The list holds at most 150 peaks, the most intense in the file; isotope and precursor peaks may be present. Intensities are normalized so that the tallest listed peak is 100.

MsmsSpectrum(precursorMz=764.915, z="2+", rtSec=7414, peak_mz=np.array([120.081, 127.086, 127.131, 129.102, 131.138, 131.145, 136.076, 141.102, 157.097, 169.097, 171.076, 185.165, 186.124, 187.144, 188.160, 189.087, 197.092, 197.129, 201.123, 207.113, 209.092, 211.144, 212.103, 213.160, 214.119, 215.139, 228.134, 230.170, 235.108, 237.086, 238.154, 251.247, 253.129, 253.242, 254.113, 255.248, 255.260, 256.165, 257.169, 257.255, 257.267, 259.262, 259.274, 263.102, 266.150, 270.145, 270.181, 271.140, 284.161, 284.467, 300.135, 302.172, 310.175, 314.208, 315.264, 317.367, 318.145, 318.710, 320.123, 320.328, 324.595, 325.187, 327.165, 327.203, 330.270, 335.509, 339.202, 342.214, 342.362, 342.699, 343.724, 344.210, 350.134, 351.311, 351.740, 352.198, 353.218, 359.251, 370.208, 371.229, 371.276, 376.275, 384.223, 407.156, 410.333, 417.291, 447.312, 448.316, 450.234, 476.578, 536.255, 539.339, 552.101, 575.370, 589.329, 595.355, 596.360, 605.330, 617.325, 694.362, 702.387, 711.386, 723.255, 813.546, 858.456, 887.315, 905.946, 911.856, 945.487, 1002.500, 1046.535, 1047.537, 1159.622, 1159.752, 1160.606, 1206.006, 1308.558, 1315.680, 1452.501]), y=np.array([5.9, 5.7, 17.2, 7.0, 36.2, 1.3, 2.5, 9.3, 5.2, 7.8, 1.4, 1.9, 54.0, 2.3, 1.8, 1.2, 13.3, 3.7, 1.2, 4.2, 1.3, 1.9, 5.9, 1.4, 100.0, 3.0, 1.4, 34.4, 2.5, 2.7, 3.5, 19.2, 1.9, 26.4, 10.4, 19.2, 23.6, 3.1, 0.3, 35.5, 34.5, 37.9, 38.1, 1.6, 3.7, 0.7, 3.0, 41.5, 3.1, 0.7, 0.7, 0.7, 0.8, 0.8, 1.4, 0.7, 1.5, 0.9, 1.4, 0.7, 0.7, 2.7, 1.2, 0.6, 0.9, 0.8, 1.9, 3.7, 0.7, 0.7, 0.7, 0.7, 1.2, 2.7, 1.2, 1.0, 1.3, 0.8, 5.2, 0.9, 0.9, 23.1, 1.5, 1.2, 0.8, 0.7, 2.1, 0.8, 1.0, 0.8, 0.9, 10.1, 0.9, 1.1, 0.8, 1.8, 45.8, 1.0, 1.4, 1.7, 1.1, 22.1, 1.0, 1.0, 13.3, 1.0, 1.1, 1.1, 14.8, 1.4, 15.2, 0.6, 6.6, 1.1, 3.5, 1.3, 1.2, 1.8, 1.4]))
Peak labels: 120.08 immonium F, 127.13 reporter ion, 129.10 int(VG-CO), 131.14 reporter ion, 131.15 reporter ion, 136.08 immonium Y, 157.10 int(VG), 171.08 int(TS-H2O), 185.17 int(VL-CO), 186.12 a2, 187.14 int(LT-CO), 189.09 int(TS), 197.09 b2-NH3, 197.13 int(LT-H2O), 207.11 int(SF-CO), 213.16 int(VL), 214.12 b2, 215.14 int(LT), 230.17 intact tag, 235.11 int(SF), 253.13 b3-H2O, 254.11 b3-NH3, 256.17 int(VGV), 257.17 int(VGV) isotope, 263.10 int(FD), 270.18 int(GVL), 271.14 b3, 284.16 int(LTS-H2O), 302.17 int(LTS), 314.21 int(VLT), 320.12 int(FDG), 342.21 a4, 350.13 int(SFD), 352.20 b4-H2O, 359.25 y1-NH3, 370.21 b4, 371.23 int(GVLT), 376.28 y1, 407.16 int(SFDG), 539.34 y2, 596.36 y3, 694.36 y4-NH3, 711.39 y4, 858.46 y5, 945.49 y6, 1046.54 y7, 1047.54 y7 isotope, 1159.62 y8
Best match: NVGVLTSFDGYK[TMT6plex] (99%)
Modifications: a TMT 6/10/11-plex tag on K12; Explained intensity: 61%; Bonds covered: 10 of 11; From protein: Vitellogenin domain-containing protein (MGAL_10B068583, A0A8B6DJL7); Residues: 1639-1650; Taxon: Mytilus galloprovincialis; Measured neutral mass: 1527.815 Da; Stretches of unproven order: N1-V2

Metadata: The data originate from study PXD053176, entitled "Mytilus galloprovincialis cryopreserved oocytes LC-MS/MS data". The sample was obtained from Mytilus galloprovincialis. Recorded for this sample: material: oocytes; multiplexed conditions: seawater control, DMSO 1.5 M, ethylene glycol 1.5 M, each cryoprotectant with flash freezing or monitored slow freezing; fraction: 4. The protease here was trypsin. These spectra were measured on LTQ Orbitrap Elite.